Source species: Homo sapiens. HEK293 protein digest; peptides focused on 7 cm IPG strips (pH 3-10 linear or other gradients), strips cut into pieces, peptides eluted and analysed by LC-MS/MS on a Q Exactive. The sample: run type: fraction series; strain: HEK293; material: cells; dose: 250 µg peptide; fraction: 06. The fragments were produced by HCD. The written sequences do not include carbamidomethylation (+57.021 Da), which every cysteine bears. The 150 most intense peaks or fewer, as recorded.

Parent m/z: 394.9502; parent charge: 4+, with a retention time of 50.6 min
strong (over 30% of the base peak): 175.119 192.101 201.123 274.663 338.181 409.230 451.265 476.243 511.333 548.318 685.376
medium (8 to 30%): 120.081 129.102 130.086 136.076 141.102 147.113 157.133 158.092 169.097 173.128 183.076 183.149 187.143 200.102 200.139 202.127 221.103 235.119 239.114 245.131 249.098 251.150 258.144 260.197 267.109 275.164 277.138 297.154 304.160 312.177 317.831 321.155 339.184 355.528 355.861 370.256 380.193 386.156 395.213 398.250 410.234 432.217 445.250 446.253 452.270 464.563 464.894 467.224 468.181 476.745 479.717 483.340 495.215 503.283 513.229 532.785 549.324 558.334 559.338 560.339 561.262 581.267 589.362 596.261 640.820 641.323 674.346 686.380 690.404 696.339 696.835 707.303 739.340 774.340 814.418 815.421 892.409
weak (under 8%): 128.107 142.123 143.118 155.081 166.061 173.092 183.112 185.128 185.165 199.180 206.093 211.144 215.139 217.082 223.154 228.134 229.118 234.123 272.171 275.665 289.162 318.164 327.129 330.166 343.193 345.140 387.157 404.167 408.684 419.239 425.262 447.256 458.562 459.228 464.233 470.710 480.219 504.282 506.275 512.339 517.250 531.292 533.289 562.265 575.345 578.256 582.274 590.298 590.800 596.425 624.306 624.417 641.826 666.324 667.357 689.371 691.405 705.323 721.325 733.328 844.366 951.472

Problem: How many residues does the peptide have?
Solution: A total of 13 residues.

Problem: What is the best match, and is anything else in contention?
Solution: PAQTDLHEHPLYR 0.99

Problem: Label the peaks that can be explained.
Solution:
548.318 → y4
451.265 → y3
175.119 → y1
274.663 → y4++
338.181 → y2
685.376 → y5
201.123 → int. DL-CO
476.243 → y7++
549.324 → y4 isotope
814.418 → y6
275.164 → y4++ isotope
141.102 → a2
267.109 → int. HE
183.149 → int. PL-CO
136.076 → Imm-Y
686.380 → y5 isotope
386.156 → int. HEH-H2O
476.745 → y7++ isotope
249.098 → int. HE-H2O
169.097 → b2
640.820 → y10++
297.154 → b3
452.270 → y3 isotope
513.229 → b5
380.193 → b4-H2O
200.102 → int. AQ
251.150 → int. LH
641.323 → y10++ isotope
355.528 → y8+++
815.421 → y6 isotope
532.785 → y8++
355.861 → y8+++ isotope
321.155 → y2-NH3
696.339 → y11-NH3++
239.114 → int. HE-CO
158.092 → y1-NH3
339.184 → y2 isotope
235.119 → int. HP
202.127 → int. DL-CO isotope
317.831 → y7+++
495.215 → b5-H2O
696.835 → y11-NH3++ isotope
467.224 → int. TDLH
892.409 → b8
211.144 → int. PL
229.118 → int. DL
533.289 → y8++ isotope
318.164 → y7+++ isotope
951.472 → y7
590.298 → y9++
517.250 → int. LHEH
327.129 → int. QTD-H2O
387.157 → int. HEH-H2O isotope
223.154 → int. LH-CO
275.665 → y4++ 2nd isotope
590.800 → y9++ isotope
531.292 → y4-NH3
217.082 → int. TD
343.193 → y5++
330.166 → int. TDL
641.826 → y10++ 2nd isotope
404.167 → int. HEH
345.140 → int. QTD